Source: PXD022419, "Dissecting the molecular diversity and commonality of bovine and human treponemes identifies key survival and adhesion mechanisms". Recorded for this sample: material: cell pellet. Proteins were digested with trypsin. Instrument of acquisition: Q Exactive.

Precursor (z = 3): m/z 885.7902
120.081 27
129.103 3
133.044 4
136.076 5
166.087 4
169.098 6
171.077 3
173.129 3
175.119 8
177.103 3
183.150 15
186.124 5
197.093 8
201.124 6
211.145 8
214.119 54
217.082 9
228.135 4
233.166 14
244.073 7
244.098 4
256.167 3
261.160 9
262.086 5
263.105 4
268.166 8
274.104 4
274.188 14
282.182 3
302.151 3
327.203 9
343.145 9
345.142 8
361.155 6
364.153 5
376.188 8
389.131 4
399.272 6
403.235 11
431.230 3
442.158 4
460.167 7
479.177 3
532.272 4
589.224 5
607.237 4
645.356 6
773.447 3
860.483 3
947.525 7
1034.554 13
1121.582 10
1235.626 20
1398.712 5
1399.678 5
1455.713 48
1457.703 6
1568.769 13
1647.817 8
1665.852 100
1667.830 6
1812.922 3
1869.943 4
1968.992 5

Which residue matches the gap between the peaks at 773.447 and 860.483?
Subtraction gives 87.036, which matches the residue mass of serine (S) (87.032).

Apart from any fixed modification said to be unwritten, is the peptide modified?
Yes, it bears carbamidomethylation on C4.

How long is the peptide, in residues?
24 residues long.

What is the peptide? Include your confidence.
VNIC[Carbamidomethyl]TVVGFPLGYNSSSSKLEEVR
Confidence in the match: 0.99

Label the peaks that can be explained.
y15 1665.852, b2 214.119, y13 1455.713, imm. F 120.081, y11 1235.626, int(PL-CO) 183.150, y2 274.188, y14 1568.769, y9 1034.554, y3 403.235, y10 1121.582, b3 327.203, int(C[Carbamidomethyl]TV-H2O) 343.145, y15-H2O 1647.817, int(PLG) 268.166, y1 175.119, b2-NH3 197.093, int(PL) 211.145, y8 947.525, y5 645.356, int(C[Carbamidomethyl]TV) 361.155, int(TV) 201.124, y12 1398.712, int(C[Carbamidomethyl]T) 262.086, imm. Y 136.076, y18 1968.992, a2 186.124, y17 1869.943, imm. C(cam) 133.044, int(NI) 228.135, y4 532.272, int(GFP) 302.151, y16 1812.922, y7 860.483, int(VVG) 256.167, int(PLGY) 431.230, int(TV-CO) 173.129, y6 773.447